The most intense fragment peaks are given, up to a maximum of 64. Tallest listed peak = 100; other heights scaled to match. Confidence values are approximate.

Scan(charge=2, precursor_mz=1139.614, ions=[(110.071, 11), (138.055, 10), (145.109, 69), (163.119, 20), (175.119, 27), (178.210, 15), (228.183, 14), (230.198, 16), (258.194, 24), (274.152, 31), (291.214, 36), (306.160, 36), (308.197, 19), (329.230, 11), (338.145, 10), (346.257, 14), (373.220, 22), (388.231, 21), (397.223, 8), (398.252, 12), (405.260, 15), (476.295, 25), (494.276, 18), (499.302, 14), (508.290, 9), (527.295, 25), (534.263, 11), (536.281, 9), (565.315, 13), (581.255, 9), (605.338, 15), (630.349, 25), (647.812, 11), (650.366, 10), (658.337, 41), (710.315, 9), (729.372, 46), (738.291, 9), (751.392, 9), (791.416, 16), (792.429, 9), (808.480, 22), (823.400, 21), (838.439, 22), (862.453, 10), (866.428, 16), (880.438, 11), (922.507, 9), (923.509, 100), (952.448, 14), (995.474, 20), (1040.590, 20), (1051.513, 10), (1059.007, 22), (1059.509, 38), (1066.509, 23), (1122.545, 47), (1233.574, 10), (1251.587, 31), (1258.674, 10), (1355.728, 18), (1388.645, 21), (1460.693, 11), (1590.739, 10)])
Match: (itraq4)-EVYK(itraq4)DPPLWAWEANK(itraq4), 99%
Modified residues: an iTRAQ 4-plex tag on the N-terminus, an iTRAQ 4-plex tag on K4 and an iTRAQ 4-plex tag on K15; Formula: C100[13C]9H160N23[15N]3O27; Explained intensity: 39%; Backbone bonds with an ion: 12 of 14; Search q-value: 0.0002; Source protein: Sperm microtubule inner protein 6 (SPMIP6, Q2MH31); Protein's organism: Mus musculus; Residues the ladder does not order: P7-W9
Ions assigned:
* 923.509 = b5
* 145.109 = whole tag
* 291.214 = y1
* 274.152 = b1
* 476.295 = y3
* 373.220 = b2
* 808.480 = b4
* 388.231 = y2-NH3
* 308.197 = int. PPL
* 494.276 = int. PPLW
* 1355.728 = y10
* 791.416 = y5
* 605.338 = y4
* 405.260 = y2
* 565.315 = int. PPLWA
* 650.366 = int. VYK(itraq4)D
* 862.453 = y6
* 1258.674 = y9
* 536.281 = b3
* 508.290 = a3
* 751.392 = int. PPLWAW
* 397.223 = int. PLW

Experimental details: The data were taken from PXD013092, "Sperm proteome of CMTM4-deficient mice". Material from Mus musculus was analysed. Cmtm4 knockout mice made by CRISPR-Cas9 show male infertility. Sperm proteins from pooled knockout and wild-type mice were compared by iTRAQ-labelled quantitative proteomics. Recorded for this sample: material: sperm; itraq mix: Cmtm4 knockout and wild type. The peptides come from proteins digested with trypsin. Acquisition instrument: Q Exactive.